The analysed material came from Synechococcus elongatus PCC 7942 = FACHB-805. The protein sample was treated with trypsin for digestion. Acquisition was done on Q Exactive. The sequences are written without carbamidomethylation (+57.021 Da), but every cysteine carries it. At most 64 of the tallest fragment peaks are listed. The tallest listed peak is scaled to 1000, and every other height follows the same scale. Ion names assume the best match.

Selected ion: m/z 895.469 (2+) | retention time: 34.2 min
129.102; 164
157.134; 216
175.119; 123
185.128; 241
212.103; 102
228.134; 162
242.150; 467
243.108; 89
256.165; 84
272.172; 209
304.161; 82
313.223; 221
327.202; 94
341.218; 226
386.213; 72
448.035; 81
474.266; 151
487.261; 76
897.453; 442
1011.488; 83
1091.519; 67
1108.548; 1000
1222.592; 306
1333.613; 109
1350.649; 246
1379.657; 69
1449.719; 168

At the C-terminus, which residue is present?
Arginine (R)

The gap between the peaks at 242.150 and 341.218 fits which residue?
A difference of 99.068 is observed; it matches valine (V), residue mass 99.068.

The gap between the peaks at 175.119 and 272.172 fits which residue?
The spacing of 97.053 matches proline (P), whose residue mass is 97.053.

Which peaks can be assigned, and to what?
[(157.134, "a2"), (175.119, "y1"), (185.128, "b2"), (212.103, "internal NP"), (228.134, "internal VQ"), (242.150, "b3"), (243.108, "internal QN"), (256.165, "internal GVV"), (272.172, "y2"), (313.223, "a4"), (327.202, "internal VVQ"), (341.218, "b4"), (487.261, "y4"), (897.453, "y8"), (1011.488, "y9"), (1091.519, "y10-NH3"), (1108.548, "y10"), (1222.592, "y11"), (1333.613, "y12-NH3"), (1350.649, "y12"), (1449.719, "y13")]

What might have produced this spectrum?
AIGVVQNPNPANQSQPR (0.99)